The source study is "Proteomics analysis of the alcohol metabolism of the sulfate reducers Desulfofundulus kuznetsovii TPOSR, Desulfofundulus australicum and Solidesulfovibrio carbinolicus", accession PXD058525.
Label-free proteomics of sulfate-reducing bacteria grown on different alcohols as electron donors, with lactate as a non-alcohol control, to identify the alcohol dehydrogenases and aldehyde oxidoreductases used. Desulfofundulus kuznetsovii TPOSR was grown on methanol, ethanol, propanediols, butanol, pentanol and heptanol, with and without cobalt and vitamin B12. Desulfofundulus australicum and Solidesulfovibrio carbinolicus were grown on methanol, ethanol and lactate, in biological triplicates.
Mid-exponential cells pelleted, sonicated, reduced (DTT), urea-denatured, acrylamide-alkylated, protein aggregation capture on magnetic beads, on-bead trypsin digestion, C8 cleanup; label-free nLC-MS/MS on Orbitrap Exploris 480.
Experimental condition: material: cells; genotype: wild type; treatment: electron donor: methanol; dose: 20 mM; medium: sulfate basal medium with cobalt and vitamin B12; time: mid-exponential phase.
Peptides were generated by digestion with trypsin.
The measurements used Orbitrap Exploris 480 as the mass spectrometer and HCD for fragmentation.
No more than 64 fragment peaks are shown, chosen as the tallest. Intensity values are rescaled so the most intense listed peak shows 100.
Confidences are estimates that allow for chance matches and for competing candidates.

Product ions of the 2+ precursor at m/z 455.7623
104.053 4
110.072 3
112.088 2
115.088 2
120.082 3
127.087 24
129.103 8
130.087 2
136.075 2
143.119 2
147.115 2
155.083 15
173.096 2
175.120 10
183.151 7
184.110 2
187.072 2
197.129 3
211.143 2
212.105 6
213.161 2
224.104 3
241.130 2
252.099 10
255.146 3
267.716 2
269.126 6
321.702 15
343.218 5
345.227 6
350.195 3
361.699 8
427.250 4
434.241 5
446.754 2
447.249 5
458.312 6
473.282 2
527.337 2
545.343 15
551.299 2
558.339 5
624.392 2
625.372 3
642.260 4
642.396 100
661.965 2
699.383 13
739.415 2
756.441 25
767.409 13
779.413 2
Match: GPNPSLGLR, 99%
Matched intensity: 70%
Bond coverage: 7 of 8
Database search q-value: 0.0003
From protein: FAD-binding oxidoreductase (C3Y92_05360, A0A4P6HLB4)
Observed mass: 909.510 Da
Order not fixed by the main ion series: G7-L8
Ion assignments:
112.088: imm(R-17)
127.087: a(2)
155.083: b(2)
175.120: y(1)
184.110: internal-PN-28
212.105: internal-PN
241.130: a(3)
252.099: b(3)-17
269.126: b(3)
321.702: y(6)^2
345.227: y(3)
427.250: y(8)^2
446.754: p-18^2
447.249: p-17^2
458.312: y(4)
527.337: y(5)-18
545.343: y(5)
624.392: y(6)-18
625.372: y(6)-17
642.396: y(6)
739.415: y(7)-17
756.441: y(7)